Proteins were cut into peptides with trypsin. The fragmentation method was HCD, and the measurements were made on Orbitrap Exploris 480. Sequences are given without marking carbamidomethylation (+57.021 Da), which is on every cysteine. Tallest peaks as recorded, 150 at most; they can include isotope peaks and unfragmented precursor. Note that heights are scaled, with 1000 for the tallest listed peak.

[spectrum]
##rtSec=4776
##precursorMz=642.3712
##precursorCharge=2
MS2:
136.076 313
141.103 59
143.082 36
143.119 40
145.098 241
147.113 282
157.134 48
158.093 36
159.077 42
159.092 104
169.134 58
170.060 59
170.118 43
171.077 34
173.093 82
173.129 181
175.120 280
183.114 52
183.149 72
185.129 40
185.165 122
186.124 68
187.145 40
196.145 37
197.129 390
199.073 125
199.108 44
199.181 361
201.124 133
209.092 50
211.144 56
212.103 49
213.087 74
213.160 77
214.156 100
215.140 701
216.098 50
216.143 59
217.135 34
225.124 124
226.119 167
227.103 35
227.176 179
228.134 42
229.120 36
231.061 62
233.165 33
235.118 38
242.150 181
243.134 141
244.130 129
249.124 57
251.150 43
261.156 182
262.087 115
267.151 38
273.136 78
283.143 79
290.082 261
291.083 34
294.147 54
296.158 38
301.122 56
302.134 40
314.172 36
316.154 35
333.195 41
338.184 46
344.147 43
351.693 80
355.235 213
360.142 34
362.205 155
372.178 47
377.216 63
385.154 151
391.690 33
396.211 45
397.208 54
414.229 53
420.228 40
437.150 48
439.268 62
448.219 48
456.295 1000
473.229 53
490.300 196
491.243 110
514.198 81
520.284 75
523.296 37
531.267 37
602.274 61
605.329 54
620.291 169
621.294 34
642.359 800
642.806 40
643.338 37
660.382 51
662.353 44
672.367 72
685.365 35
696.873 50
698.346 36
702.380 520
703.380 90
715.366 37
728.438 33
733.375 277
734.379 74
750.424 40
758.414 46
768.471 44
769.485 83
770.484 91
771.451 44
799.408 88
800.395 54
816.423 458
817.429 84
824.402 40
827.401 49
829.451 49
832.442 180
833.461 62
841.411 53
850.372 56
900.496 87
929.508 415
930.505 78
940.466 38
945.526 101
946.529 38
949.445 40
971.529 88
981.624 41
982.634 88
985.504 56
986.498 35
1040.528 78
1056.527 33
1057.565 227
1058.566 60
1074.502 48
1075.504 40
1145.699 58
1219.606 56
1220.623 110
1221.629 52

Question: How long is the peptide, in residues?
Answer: Residues: 11.

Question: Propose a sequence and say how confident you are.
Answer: LLQINPDITTR, confident, 99%

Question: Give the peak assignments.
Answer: 702.380 -> y6 | 816.423 -> y7 | 929.508 -> y8 | 199.181 -> a2 | 175.120 -> y1 | 1057.565 -> y9 | 355.235 -> b3 | 490.300 -> y4 | 227.176 -> b2 | 703.380 -> y6 isotope | 817.429 -> y7 isotope | 351.693 -> y6(2+) | 930.505 -> y8 isotope | 520.284 -> y9-H2O(2+) | 377.216 -> y3 | 1058.566 -> y9 isotope | 605.329 -> y5 | 158.093 -> y1-NH3
Probably mixed in: EICEFGDKLVLEETNK (3+, m/z 641.98): 147.113 -> y1 | 243.134 -> b2 | 261.156 -> y2 | 362.205 -> y3 | 620.291 -> y5 | 733.375 -> y6 | 832.442 -> y7 | 945.526 -> y8